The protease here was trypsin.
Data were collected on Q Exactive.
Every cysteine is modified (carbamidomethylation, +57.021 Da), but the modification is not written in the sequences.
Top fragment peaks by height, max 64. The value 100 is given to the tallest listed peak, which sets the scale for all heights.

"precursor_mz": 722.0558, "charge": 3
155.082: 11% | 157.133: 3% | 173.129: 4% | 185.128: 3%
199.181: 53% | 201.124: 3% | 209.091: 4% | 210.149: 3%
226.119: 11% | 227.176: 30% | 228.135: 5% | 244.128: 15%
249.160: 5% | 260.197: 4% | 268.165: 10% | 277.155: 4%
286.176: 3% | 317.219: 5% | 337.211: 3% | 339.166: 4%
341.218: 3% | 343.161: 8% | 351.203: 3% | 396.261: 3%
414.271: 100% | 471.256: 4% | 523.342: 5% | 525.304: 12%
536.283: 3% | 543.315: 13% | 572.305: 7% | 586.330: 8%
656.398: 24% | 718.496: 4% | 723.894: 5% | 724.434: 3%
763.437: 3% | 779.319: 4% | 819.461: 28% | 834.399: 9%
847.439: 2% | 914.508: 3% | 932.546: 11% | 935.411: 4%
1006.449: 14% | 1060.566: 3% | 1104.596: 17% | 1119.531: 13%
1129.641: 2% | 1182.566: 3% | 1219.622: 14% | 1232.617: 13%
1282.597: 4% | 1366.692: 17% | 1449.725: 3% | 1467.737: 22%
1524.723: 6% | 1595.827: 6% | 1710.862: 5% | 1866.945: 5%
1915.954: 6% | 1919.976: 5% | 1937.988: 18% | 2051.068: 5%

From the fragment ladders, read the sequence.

The precursor m/z of 722.0558 at charge 3+ translates to a neutral mass of 2163.146 Da.

From a start of water plus a proton (19.018), the y ions read from the C-terminal end:
y2 260.197: +241.179 = a gap that could be K + L/I
y3 317.219: +57.022 = G
y4 414.271: +97.052 = P
y5 543.315: +129.044 = E
y6 656.398: +113.083 = L/I
y7 819.461: +163.063 = Y
y8 932.546: +113.085 = L/I
y10 1104.596: +172.050 = a gap that could be D + G
y11 1219.622: +115.026 = D
y12 1366.692: +147.070 = F
y13 1467.737: +101.045 = T
y14 1595.827: +128.090 = K
y15 1710.862: +115.035 = D
y 1866.945: +156.083 = a gap that could be R, or G + V
y 1937.988: +71.043 = A
y 2051.068: +113.080 = L/I
Interval from the last y ion to the full peptide (MH+): 113.08 = L/I

Reading from the N-terminal end, the b series starts at a proton (1.007):
b2 227.176: +226.169 = maybe L/I + L/I
b 1060.566: +833.390 = a stretch of undetermined residues
b 1232.617: +172.051 = a gap that could be D + G

These singly charged ions give only part of the sequence: LLA<156.083>DKTFD<172.051>LYLEPG<241.179>. L stands for leucine or isoleucine, which have the same mass.

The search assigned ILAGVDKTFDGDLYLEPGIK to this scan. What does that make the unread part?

156.083 Da is GV, whose residues add up to 156.090.
172.051 Da is GD, whose residues add up to 172.048.
241.179 Da is IK, whose residues add up to 241.179.
The whole peptide comes to 2163.146 Da, against 2163.146 measured.

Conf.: 99%
Peak labels: 260.197 -> y2, 317.219 -> y3, 414.271 -> y4, 543.315 -> y5, 656.398 -> y6, 819.461 -> y7, 932.546 -> y8, 1104.596 -> y10, 1219.622 -> y11, 1366.692 -> y12, 1467.737 -> y13, 1595.827 -> y14, 1710.862 -> y15, 1866.945 -> y17, 1937.988 -> y18, 2051.068 -> y19, 227.176 -> b2, 1060.566 -> b10, 1232.617 -> b12, 396.261 -> y4-H2O, 525.304 -> y5-H2O, 1449.725 -> y13-H2O, 1919.976 -> y18-H2O, 199.181 -> a2, 155.082 -> internal PG, 157.133 -> internal LA-CO, 185.128 -> internal LA, 228.135 -> internal AGV, 244.128 -> internal DK, 249.160 -> internal LY-CO, 268.165 -> internal PGI, 277.155 -> internal LY, 341.218 -> internal LAGV, 343.161 -> internal AGVD